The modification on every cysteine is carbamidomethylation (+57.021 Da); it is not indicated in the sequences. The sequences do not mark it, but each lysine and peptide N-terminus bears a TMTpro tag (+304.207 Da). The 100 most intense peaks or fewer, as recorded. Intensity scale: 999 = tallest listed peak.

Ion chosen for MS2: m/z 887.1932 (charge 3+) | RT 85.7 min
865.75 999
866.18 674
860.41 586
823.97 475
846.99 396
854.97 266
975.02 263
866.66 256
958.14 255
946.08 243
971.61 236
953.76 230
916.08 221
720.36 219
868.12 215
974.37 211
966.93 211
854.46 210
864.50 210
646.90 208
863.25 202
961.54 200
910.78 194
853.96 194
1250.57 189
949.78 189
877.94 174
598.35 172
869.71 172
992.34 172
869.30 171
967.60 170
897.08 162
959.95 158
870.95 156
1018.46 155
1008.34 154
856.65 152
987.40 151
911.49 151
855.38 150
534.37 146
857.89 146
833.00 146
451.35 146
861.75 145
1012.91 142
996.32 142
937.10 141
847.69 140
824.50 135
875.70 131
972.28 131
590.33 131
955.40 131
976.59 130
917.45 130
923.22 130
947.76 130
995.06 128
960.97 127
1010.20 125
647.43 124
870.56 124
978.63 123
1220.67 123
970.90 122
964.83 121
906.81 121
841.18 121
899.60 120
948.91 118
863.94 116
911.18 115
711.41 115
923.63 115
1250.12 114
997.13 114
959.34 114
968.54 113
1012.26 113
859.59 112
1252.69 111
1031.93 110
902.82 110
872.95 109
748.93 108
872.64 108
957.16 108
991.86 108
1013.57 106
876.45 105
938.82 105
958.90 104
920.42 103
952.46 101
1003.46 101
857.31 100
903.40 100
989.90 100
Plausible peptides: {"IAKEEIFGPVQQIM[Oxidation]K": "probable, 90%"}
Modified residues: oxidation on M14
Elemental formula: C103[13C]21H206N22[15N]6O32S
Monoisotopic mass: 2658.5600 Da
Mass error: -0.8 ppm
Share of listed intensity explained: 8%
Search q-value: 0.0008
Precursor neutral mass: 2658.558 Da
Residues the ladder does not order: I1-F7, P9-V10
Explained peaks: 846.99: b10²⁺; 598.35: y2; 967.60: y5; 451.35: y1; 1220.67: y8; 911.18: b11²⁺; 711.41: y3; 968.54: y5 13C; 748.93: b8²⁺

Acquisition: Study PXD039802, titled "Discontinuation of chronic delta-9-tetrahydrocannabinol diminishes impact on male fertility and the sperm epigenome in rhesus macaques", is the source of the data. The sample was taken from Macaca mulatta. Experimental condition: run type: fraction series; material: seminal fluid; mixed conditions: pre-THC, moderate THC, heavy THC and post-discontinuation samples plus pooled reference. Enzymatic digestion was performed using trypsin. The mass spectrometer was Orbitrap Fusion. MS2 resolution: low (0.5 m/z tolerance).